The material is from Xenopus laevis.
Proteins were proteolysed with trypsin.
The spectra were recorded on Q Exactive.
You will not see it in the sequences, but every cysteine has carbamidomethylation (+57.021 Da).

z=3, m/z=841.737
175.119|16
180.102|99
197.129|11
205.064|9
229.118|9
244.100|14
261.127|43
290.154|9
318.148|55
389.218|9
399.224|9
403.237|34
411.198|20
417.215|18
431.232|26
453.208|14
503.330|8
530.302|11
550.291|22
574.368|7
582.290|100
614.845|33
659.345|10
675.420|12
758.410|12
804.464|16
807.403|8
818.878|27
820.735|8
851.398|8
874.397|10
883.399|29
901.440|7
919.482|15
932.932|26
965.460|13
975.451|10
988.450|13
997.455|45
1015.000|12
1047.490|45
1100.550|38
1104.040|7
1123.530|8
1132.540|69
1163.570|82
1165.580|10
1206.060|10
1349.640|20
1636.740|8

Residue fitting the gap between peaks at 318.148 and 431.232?
Gap 113.084: leucine or isoleucine (L/I), residue mass 113.084.

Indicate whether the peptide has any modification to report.
Yes, this peptide carries oxidation on M2 and oxidation on M15.

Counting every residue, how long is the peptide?
23 residues.

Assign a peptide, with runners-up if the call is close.
IM[+15.9949]GLVEVEGTEGEPM[+15.9949]DETAVTKR
Assignment confidence: very strong, 99%
Also possible: n/a

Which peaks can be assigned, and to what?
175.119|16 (y1)
180.102|99 (unassigned)
197.129|11 (b2-CH4SO)
205.064|9 (M[+15.9949]G internal)
229.118|9 (VE internal)
244.100|14 (unassigned)
261.127|43 (b2)
290.154|9 (a3)
318.148|55 (b3)
389.218|9 (unassigned)
399.224|9 (GLVE internal)
403.237|34 (a4)
411.198|20 (unassigned)
417.215|18 (M[+15.9949]GLV internal)
431.232|26 (b4)
453.208|14 (unassigned)
503.330|8 (y4)
530.302|11 (b5)
550.291|22 (y10-CH4SO++)
574.368|7 (y5)
582.290|100 (y10++)
614.845|33 (unassigned)
659.345|10 (b6)
675.420|12 (y6)
758.410|12 (b7)
804.464|16 (y7)
807.403|8 (unassigned)
818.878|27 (y15++)
820.735|8 (unassigned)
851.398|8 (y16-CH4SO++)
874.397|10 (y16-H2O++)
883.399|29 (y16++)
901.440|7 (unassigned)
919.482|15 (y8)
932.932|26 (y17++)
965.460|13 (y18-CH4SO++)
975.451|10 (unassigned)
988.450|13 (y18-H2O++)
997.455|45 (y18++)
1015.000|12 (unassigned)
1047.490|45 (unassigned)
1100.550|38 (unassigned)
1104.040|7 (unassigned)
1123.530|8 (y21-NH3++)
1132.540|69 (unassigned)
1163.570|82 (y10)
1165.580|10 (unassigned)
1206.060|10 (unassigned)
1349.640|20 (y12)
1636.740|8 (y15)

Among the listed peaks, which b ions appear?
b2, b3, b4, b5, b6 and b7.

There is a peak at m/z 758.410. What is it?
m/z 758.410 is labelled b7, which refers to the first 7 residues (IMGLVEV), charge 1+.

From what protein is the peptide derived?
Vitellogenin-A2 (P18709), residues 1057 to 1079; the same sequence is also encoded elsewhere (other genes: 1).